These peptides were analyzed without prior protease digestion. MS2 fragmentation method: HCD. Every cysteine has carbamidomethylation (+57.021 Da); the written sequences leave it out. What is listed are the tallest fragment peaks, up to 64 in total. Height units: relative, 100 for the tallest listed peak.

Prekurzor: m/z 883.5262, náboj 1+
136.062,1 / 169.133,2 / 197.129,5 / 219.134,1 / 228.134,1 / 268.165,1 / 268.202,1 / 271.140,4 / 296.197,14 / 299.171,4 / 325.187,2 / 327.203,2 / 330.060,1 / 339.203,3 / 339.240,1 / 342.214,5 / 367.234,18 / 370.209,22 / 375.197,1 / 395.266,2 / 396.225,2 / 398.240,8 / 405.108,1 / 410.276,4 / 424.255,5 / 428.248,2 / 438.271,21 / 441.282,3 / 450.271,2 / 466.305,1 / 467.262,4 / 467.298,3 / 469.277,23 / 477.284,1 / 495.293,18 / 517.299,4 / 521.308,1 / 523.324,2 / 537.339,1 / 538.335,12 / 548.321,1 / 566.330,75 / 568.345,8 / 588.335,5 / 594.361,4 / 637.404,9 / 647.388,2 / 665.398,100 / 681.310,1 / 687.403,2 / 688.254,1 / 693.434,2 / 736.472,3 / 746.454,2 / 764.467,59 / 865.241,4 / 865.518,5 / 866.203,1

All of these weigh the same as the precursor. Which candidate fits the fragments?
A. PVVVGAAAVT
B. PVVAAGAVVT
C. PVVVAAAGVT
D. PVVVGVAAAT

B, sequence PVVAAGAVVT. Tally of matched b and y ions: 10 for A, 12 for B, 10 for C and 7 for D.

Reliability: confident
Fragment assignments:
- a2, 169.133
- b2, 197.129
- y2, 219.134
- internal-GAV, 228.134
- a3, 268.202
- internal-AAGA, 271.140
- b3, 296.197
- internal-VAAG, 299.171
- internal-GAVV, 327.203
- a4, 339.240
- b4, 367.234
- a5, 410.276
- y5-H2O, 428.248
- b5, 438.271
- a6, 467.298
- b6-H2O, 477.284
- b6, 495.293
- y6, 517.299
- a7, 538.335
- b7-H2O, 548.321
- b7, 566.330
- y7, 588.335
- a8, 637.404
- b8-H2O, 647.388
- b8, 665.398
- y8, 687.403
- a9, 736.472
- b9-H2O, 746.454
- b9, 764.467
- p-H2O, 865.518